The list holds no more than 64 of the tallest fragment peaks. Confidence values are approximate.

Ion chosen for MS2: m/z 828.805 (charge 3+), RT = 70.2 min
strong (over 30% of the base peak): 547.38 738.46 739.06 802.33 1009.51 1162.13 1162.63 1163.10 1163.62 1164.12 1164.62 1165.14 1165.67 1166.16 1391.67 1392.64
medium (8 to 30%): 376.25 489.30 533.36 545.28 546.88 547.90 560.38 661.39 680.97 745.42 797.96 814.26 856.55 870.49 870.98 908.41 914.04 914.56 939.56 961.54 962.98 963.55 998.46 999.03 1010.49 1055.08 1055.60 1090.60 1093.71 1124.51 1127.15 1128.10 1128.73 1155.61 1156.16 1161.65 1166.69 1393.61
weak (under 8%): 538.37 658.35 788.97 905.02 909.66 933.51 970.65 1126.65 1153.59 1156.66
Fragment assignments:
b1+ 376.25
b2+ 489.30
y7+ 545.28
b5++ 547.38
b3+ 560.38
y8+ 658.35
b4+ 661.39
b8++ 680.97
b9++ 738.46
y9+ 745.42
b10++ 788.97
b11++ 870.49
b12-H2O++ 905.02
y10+ 908.41
b12++ 914.04
b13-H2O++ 961.54
y17++ 962.98
b13++ 970.65
y18++ 998.46
y11+ 1009.51
y11+ isotope 1010.49
y19++ 1055.08
b5+ 1093.71
y12+ 1124.51
b19++ 1155.61
y15+ 1391.67
y15+ isotope 1392.64
Interpretation: (tmtpro)-ALATK(tmtpro)PGLDTYSLGGGGAAR
Match confidence: confident, 99%
Other candidates: none
Formula: C97[13C]14H184N26[15N]4O33 | Calculated mass: 2483.3993 Da | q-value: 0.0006 | Protein match: Alpha-N-acetylglucosaminidase (NAGLU, A0A5F8AMJ9) | Location: 55-74 | Measured neutral mass: 2483.393 Da | Stretches of unproven order: P6-L8, G14-A19

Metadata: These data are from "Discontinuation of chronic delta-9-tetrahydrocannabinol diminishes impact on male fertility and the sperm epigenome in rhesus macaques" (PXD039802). The sample comes from Macaca mulatta. Recorded for this sample: run type: fraction series; material: seminal fluid; mixed conditions: pre-THC, moderate THC, heavy THC and post-discontinuation samples plus pooled reference. The proteins were cleaved with trypsin. The instrument in this experiment was Orbitrap Fusion. MS2 resolution: low (0.5 m/z tolerance).